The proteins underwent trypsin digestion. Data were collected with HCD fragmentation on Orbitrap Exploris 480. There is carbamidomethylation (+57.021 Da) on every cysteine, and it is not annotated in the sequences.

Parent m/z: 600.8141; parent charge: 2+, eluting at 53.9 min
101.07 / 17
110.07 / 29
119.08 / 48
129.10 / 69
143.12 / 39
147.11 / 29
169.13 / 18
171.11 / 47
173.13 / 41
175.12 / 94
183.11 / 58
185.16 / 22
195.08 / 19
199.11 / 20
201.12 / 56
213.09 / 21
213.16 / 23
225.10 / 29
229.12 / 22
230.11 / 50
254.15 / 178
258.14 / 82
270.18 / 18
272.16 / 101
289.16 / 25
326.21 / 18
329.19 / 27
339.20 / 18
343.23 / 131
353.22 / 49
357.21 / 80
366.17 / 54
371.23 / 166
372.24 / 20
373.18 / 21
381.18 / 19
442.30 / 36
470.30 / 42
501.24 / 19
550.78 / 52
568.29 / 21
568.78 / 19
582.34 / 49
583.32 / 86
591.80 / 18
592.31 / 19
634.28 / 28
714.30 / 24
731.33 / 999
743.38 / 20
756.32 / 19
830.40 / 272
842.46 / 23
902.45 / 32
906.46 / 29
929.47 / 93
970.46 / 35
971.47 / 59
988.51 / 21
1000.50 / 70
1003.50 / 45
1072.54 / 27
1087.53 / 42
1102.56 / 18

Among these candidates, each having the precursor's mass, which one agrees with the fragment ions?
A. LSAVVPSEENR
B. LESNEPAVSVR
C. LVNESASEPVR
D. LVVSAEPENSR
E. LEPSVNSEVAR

Result: A, LSAVVPSEENR. Matched fragment ions of the b and y series: 12 for A, 2 for B, 4 for C, 6 for D and 2 for E.

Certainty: almost certain
Peaks accounted for:
internal AV-CO	143.12
internal AV	171.11
a2	173.13
y1	175.12
b2-H2O	183.11
b2	201.12
b3-H2O	254.15
internal SAV	258.14
internal AVV	270.18
b3	272.16
y2	289.16
a4	343.23
b4-H2O	353.22
internal SAVV	357.21
y6(2+)	366.17
b4	371.23
p-H2O(2+)	591.80
p-H2O(2+) iso1	592.31
y5	634.28
y6-NH3	714.30
y6	731.33
y7	830.40
y8	929.47
y9	1000.50
y10	1087.53